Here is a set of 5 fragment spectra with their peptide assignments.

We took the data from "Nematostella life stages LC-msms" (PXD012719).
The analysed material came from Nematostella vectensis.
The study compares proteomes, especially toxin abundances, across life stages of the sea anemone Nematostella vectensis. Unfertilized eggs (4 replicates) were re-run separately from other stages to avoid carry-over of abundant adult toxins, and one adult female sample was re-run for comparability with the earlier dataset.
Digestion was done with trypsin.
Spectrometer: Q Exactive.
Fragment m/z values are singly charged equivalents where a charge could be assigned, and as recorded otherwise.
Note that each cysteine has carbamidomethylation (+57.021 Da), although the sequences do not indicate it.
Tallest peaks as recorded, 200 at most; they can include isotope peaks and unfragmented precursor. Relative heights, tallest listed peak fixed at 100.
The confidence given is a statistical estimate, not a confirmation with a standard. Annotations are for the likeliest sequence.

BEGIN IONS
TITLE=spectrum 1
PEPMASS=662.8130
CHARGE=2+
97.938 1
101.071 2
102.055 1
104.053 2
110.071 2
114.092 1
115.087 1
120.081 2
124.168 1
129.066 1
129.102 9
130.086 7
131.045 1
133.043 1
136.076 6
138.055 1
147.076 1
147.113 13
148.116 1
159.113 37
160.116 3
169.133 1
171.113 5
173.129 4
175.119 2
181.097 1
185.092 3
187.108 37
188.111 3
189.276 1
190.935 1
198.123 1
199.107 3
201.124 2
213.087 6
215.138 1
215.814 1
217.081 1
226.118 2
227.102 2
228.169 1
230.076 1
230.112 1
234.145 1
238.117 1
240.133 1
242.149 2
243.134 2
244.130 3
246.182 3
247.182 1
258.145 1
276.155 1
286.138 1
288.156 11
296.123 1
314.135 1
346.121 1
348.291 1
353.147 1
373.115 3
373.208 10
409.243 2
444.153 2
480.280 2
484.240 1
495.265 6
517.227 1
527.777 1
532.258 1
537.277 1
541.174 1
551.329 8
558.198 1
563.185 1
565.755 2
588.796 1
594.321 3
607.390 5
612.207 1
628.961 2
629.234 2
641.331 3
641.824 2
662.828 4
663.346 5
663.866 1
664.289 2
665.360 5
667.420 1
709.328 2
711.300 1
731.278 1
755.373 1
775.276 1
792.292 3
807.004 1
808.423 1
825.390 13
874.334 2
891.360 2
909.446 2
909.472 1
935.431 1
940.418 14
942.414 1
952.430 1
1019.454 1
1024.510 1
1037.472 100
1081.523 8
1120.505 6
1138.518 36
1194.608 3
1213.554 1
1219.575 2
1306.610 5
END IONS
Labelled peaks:
147.113: y1
246.182: y2
409.243: y3
480.280: y4
594.321: y5
665.360: y6
825.390: y7
940.418: y8
1037.472: y9
1138.518: y10
187.108: b2
288.156: b3
129.102: y1-H2O
130.086: y1-NH3
228.169: y2-H2O
1019.454: y9-H2O
1120.505: y10-H2O
1219.575: y11-H2O
159.113: a2
171.113: int(TP-CO)
173.129: int(VT-CO)
181.097: int(TP-H2O)
185.092: int(PD-CO)
199.107: int(TP)
201.124: int(VT)
213.087: int(PD)
296.123: int(TPD-H2O)
314.135: int(TPD)
346.121: int(CAN)
373.115: int(PDC)
444.153: int(PDCA)
558.198: int(PDCAN)
629.234: int(PDCANA)
133.043: imm(C(cam))
136.076: imm(Y)
148.116: y1 13C
160.116: a2 13C
188.111: b2 13C
Candidate: SVTPDCANAYVK (99%)
Molecular formula: C56H89N15O20S; Calculated monoisotopic mass: 1323.6129 Da; Share of listed intensity explained: 73%; From protein: Uncharacterized protein (NEMVEDRAFT_v1g370, A7SXE4)

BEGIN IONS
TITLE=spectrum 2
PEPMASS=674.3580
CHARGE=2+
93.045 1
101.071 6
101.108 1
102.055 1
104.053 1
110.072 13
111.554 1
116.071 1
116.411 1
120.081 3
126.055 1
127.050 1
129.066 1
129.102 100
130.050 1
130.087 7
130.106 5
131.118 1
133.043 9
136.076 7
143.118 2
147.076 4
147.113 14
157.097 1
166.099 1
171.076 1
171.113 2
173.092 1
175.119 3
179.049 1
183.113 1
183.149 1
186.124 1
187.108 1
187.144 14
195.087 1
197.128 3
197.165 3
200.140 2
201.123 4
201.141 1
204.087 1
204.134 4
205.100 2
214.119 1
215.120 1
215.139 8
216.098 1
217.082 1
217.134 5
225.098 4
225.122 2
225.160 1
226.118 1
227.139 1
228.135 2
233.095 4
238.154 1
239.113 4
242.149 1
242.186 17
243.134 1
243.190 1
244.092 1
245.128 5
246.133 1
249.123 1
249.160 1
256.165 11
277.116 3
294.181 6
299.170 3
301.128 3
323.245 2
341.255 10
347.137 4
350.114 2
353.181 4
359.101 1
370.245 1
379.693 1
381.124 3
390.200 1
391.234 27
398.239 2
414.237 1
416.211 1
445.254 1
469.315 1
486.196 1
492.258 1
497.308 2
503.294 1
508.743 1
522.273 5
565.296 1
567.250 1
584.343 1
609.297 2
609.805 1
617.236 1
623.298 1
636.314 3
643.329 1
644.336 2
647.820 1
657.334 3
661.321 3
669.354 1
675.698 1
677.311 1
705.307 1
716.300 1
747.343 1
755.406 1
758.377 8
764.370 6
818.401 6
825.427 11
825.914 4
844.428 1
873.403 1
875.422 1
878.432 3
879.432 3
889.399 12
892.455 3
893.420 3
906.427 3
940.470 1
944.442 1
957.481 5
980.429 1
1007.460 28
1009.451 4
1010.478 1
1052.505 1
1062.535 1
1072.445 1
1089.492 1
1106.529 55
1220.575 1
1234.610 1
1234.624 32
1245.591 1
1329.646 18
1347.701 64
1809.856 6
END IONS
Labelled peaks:
147.113: y1
294.181: y2
391.234: y3
522.273: y4
636.314: y5
764.370: y6
893.420: y7
1007.460: y8
1106.529: y9
1234.624: y10
242.186: b2
341.255: b3
584.343: b5
957.481: b8
129.102: y1-H2O
130.087: y1-NH3
747.343: y6-NH3
609.297: y10-NH3²⁺
225.160: b2-NH3
323.245: b3-H2O
1347.701: parent
486.196: int(NEQN)
101.071: imm(Q)
101.108: imm(K)
102.055: imm(E)
104.053: imm(M)
120.081: imm(F)
130.106: y1-H2O 13C
243.190: b2 13C
Candidate: IKVNEQNMPFK (99%)
Molecular formula: C60H98N16O17S; Calculated monoisotopic mass: 1346.7017 Da; Share of listed intensity explained: 58%; From protein: Myophilin-like protein (NEMVEDRAFT_v1g203298, A7RWR1)

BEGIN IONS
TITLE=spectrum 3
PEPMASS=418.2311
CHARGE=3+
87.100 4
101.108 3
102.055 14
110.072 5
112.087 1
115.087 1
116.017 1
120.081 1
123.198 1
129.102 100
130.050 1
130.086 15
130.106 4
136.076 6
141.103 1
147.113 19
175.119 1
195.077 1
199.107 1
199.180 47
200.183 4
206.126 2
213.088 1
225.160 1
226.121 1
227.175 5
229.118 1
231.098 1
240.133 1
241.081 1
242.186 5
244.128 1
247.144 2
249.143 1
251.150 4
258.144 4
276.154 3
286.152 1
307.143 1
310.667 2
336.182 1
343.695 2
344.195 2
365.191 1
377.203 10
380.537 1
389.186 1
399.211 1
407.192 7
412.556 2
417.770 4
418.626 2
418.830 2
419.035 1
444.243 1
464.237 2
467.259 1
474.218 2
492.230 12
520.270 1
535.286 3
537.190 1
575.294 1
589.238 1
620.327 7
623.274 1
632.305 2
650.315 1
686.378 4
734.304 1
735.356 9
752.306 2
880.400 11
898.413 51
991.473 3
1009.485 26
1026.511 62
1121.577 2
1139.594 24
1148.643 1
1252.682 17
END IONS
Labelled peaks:
147.113: y1
276.154: y2
377.203: y3
492.230: y4
620.327: y5
310.667: y5²⁺
735.356: y6
898.413: y7
1026.511: y8
1139.594: y9
380.537: y9³⁺
227.175: b2
129.102: y1-H2O
130.086: y1-NH3
258.144: y2-H2O
474.218: y4-H2O
880.400: y7-H2O
1009.485: y8-NH3
1121.577: y9-H2O
199.180: a2
412.556: parent-NH3³⁺
1252.682: parent
213.088: int(TE-H2O)
231.098: int(TE)
242.186: int(IK)
244.128: int(DK)
407.192: int(KYD)
535.286: int(KYDK)
101.108: imm(K)
102.055: imm(E)
136.076: imm(Y)
130.106: y1-H2O 13C
200.183: a2 13C
Candidate: LIKYDKDTEK (99%)
Molecular formula: C56H93N13O19; Calculated monoisotopic mass: 1251.6711 Da; Share of listed intensity explained: 86%; From protein: Protein kinase domain-containing protein (NEMVEDRAFT_v1g205307, A7S1E1)

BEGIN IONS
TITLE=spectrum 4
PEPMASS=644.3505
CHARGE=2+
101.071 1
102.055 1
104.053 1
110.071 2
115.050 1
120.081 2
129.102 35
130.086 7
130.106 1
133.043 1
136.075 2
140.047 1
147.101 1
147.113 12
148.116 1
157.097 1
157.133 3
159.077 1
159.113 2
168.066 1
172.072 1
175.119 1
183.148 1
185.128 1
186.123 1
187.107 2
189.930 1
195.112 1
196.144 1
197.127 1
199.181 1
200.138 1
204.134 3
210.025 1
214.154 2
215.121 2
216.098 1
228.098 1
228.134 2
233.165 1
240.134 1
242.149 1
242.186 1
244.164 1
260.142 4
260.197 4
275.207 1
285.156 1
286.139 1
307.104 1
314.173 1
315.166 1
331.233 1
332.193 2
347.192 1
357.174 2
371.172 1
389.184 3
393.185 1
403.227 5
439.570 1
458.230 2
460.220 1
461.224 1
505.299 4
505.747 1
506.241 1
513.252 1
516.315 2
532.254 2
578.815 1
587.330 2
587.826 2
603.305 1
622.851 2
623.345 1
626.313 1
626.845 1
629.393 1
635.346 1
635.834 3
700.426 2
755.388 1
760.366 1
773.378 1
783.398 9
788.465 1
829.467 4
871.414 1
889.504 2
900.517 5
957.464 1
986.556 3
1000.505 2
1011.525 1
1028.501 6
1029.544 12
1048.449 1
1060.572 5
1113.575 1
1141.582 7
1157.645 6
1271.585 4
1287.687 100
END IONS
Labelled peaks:
147.113: y1
260.197: y2
331.233: y3
505.299: y5
986.556: y9
187.107: b2
458.230: b4
783.398: b7
957.464: b9
1028.501: b10
1141.582: b11
129.102: y1-H2O
130.086: y1-NH3
242.186: y2-H2O
505.747: b10-H2O²⁺
506.241: b10-NH3²⁺
159.113: a2
1000.505: a10
635.346: parent-H2O²⁺
635.834: parent-NH3²⁺
1287.687: parent
130.106: y1-H2O 13C
148.116: y1 13C
Candidate: SVDRPLDSSALK (99%)
Molecular formula: C54H94N16O20; Calculated monoisotopic mass: 1286.6830 Da; Share of listed intensity explained: 63%; From protein: TOG domain-containing protein (NEMVEDRAFT_v1g168356, A7SAH1)

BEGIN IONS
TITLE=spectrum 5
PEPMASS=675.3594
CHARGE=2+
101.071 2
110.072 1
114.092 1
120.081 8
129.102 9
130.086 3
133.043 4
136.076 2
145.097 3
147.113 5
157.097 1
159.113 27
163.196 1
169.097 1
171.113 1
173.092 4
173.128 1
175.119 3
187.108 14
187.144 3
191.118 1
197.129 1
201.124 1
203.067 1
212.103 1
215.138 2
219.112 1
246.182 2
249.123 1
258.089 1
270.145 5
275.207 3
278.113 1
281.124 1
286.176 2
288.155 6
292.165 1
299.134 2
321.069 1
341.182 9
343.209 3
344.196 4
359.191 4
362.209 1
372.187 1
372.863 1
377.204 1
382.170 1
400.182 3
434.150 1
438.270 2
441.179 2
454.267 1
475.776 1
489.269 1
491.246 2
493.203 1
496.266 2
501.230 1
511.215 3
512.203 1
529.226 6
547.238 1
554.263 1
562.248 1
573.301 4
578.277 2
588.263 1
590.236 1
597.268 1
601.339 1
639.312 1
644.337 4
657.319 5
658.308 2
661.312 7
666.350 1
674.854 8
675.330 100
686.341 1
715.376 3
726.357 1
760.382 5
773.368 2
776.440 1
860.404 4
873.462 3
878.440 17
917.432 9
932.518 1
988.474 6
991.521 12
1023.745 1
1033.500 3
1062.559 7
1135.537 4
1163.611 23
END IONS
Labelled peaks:
147.113: y1
275.207: y2
438.270: y3
601.339: y4
715.376: y5
878.440: y6
991.521: y7
496.266: y7²⁺
1062.559: y8
1163.611: y9
187.108: b2
288.155: b3
359.191: b4
129.102: y1-H2O
130.086: y1-NH3
573.301: y9-H2O²⁺
169.097: b2-H2O
270.145: b3-H2O
341.182: b4-H2O
454.267: b5-H2O
159.113: a2
666.350: parent-H2O²⁺
145.097: int(TA-CO)
173.092: int(TA)
173.128: int(VT-CO)
201.124: int(VT)
278.113: int(YN)
286.176: int(TAI)
292.165: int(YK)
441.179: int(YNY)
554.263: int(IYNY)
136.076: imm(Y)
Candidate: SVTAIYNYYKK (99%)
Molecular formula: C64H96N14O18; Calculated monoisotopic mass: 1348.7027 Da; Share of listed intensity explained: 42%; From protein: Transaldolase (NEMVEDRAFT_v1g177058, A7RF51)